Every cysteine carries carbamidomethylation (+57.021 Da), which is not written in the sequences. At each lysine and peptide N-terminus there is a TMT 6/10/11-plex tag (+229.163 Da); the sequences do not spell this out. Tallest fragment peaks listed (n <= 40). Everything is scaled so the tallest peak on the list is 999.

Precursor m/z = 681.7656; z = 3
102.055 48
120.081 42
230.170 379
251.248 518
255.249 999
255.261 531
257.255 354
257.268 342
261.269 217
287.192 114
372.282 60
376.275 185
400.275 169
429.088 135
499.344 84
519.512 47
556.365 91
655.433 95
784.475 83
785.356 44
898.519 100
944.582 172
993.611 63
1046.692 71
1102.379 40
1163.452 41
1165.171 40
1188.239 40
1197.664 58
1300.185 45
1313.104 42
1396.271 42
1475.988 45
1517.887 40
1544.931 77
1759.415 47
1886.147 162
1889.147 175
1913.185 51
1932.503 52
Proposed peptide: GIVGVENVAELKK
Probability: 0.99
Alternative assignments: none found
Theoretical neutral mass: 2042.2708 Da | Explained intensity: 27% | Protein: Alpha-1,4 glucan phosphorylase (A0A3Q2CIL7) | Taxon: Cyprinodon variegatus | Residues whose order the peaks leave open: A9-E10, L11-K12
Peak annotations: immonium E (102.055); whole tag (230.170); b(1)+ (287.192); a(2)+ (372.282); y(1)+ (376.275); b(2)+ (400.275); b(3)+ (499.344); b(4)+ (556.365); b(5)+ (655.433); b(6)+ (784.475); b(7)+ (898.519); y(5)+ (1046.692); b(10)+ (1197.664); y(10)+ (1544.931)

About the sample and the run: The specimen is from Cyprinodon variegatus. Experimental condition: run type: fraction series; material: liver; sex: male; TMT mix: 5 ethinyl estradiol 100 ng/L pools and 5 solvent control (DMSO) pools; time: 7 days exposure. Proteins were digested with trypsin. Tandem mass spectra were obtained on LTQ Orbitrap Elite.